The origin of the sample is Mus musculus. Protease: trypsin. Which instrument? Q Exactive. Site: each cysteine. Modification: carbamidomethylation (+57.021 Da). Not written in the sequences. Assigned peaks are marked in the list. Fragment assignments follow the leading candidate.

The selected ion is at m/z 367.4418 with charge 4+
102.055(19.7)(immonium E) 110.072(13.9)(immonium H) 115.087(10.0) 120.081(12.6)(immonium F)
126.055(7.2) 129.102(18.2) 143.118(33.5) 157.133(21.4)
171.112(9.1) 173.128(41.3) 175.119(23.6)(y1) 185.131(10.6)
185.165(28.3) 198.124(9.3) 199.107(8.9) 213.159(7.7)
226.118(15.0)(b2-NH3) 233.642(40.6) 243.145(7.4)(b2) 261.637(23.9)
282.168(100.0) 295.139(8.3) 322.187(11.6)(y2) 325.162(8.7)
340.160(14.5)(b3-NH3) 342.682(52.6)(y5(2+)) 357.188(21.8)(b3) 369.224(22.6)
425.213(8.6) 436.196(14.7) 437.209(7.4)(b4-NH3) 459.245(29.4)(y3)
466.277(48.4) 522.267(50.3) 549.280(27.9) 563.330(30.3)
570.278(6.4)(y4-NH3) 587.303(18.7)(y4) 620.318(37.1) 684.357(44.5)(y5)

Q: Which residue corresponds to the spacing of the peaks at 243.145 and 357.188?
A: A difference of 114.043 is observed; it matches asparagine (N), residue mass 114.043.

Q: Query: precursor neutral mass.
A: 1465.738 Da = 4 × (m/z − 1.00728).

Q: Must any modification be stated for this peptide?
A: No, none.

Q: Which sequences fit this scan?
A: KNNPESLPQHFR
Confidence: very strong
Close rivals: none

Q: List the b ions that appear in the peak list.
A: b2 and b3.

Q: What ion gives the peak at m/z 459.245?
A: The m/z 459.245 peak is y3, meaning the last 3 residues (HFR), charge 1+.

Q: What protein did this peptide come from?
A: LIM domain and actin-binding protein 1 (Lima1, Q9ERG0), residues 54 to 65.